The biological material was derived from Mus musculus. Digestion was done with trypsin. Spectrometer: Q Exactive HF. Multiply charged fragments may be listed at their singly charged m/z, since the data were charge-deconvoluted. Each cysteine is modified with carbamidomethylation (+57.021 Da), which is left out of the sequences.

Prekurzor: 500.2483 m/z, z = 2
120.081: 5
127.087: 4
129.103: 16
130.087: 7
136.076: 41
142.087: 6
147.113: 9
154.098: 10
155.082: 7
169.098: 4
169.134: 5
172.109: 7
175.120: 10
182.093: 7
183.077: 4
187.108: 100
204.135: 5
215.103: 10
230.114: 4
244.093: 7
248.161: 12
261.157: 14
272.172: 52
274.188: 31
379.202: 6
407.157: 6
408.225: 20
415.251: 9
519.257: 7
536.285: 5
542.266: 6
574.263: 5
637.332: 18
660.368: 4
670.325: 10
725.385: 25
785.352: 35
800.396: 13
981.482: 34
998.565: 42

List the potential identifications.
1) QAYTQFGGK: high, 99%

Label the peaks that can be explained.
147.11: y1 +K
204.14: y2 +G
261.16: y3 +G
408.23: y4 +F
536.29: y5 +Q
637.33: y6 +T
800.40: y7 +Y
129.10: y1-H2O
130.09: y1-NH3
187.11: y2-NH3
519.26: y5-NH3
182.09: b2-H2O
183.08: b2-NH3
574.26: b5-H2O
172.11: a2
230.11: internal-TQ
120.08: F immonium
136.08: Y immonium

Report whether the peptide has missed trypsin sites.
None were missed.

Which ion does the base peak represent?
m/z 187.108 represents y2-NH3, namely the last 2 residues (GK), charge 1+ after loss of ammonia.

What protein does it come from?
Proteasome subunit alpha type-4 (Psma4, Q9R1P0), residues 119 to 127.